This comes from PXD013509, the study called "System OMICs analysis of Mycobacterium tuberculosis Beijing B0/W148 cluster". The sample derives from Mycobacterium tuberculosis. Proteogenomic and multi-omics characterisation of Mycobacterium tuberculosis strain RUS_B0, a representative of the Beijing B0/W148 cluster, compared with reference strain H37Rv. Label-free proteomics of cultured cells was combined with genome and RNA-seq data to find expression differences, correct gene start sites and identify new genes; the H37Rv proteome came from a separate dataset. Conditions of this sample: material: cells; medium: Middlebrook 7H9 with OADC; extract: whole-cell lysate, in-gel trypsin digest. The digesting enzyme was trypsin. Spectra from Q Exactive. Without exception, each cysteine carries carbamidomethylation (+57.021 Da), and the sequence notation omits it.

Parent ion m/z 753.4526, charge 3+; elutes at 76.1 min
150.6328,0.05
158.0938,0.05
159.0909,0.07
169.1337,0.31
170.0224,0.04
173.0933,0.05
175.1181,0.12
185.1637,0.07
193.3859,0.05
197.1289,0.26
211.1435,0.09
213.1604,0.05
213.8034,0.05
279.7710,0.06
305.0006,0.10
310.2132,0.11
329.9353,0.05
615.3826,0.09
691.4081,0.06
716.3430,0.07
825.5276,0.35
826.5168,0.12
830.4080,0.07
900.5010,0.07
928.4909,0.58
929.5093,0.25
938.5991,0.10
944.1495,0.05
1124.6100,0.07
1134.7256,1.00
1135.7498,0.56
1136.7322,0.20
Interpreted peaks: 158.0938 y1-NH3, 169.1337 int(PV-CO), 175.1181 y1, 185.1637 a2, 197.1289 int(PV), 211.1435 int(LP), 213.1604 b2, 310.2132 int(PVL), 615.3826 y5, 825.5276 y7, 900.5010 a8, 928.4909 b8, 938.5991 y8, 1124.6100 b10, 1134.7256 y10
Sequence: VLGLHFFNPVPVLPLVELVR
Reliability: probable
Formula: C111H176N26O24; Precursor mass error: +0.4 ppm; Matched intensity: 63%; Source protein: 3-hydroxybutyryl-CoA dehydrogenase (fadB2, P9WNP7); Location: 139-158; Taxon: Mycobacterium tuberculosis; Precursor neutral mass: 2257.336 Da; Order taken from the database: V1-L2, G3-N8, P9-V10, P11-V12, P14-L15, V16-V19